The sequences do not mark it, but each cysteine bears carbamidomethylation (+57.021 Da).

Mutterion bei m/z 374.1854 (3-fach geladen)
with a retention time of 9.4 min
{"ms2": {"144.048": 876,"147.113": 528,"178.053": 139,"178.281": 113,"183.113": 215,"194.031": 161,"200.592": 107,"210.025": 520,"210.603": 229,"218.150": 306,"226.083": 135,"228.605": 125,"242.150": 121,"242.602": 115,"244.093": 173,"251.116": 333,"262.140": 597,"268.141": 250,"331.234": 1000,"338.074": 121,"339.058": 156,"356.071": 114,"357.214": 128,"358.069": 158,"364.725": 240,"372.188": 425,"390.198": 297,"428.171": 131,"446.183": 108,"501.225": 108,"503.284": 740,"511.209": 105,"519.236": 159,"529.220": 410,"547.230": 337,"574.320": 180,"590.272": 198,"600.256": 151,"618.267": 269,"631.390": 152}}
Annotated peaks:
* 147.11 = y1 +K
* 262.14 = y2 +D
* 390.20 = y3 +Q
* 503.28 = y4 +L
* 574.32 = y5 +A
* 446.18 = b3 +ERC
* 547.23 = b4 +T
* 618.27 = b5 +A
* 372.19 = y3-H2O
* 268.14 = b2-H2O
* 428.17 = b3-H2O
* 529.22 = b4-H2O
* 600.26 = b5-H2O
* 519.24 = a4
* 590.27 = a5
* 242.15 = int. LQ
* 244.09 = int. QD
Call: ERCTALQDK
Confidence: very strong, 99%
Chemical formula: C44H77N15O17S
Calculated monoisotopic mass: 1119.5343 Da
Cleavages seen: 6 of 8
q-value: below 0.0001
Observed mass: 1119.534 Da
Order not fixed by the main ion series: E1-C3

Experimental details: Species listed for the study: Homo sapiens and Mus musculus. Experimental condition: genotype: JMJD5 catalytically dead mutant. Cleavage enzyme: trypsin. Instrument and fragmentation method: Orbitrap Fusion Lumos, HCD.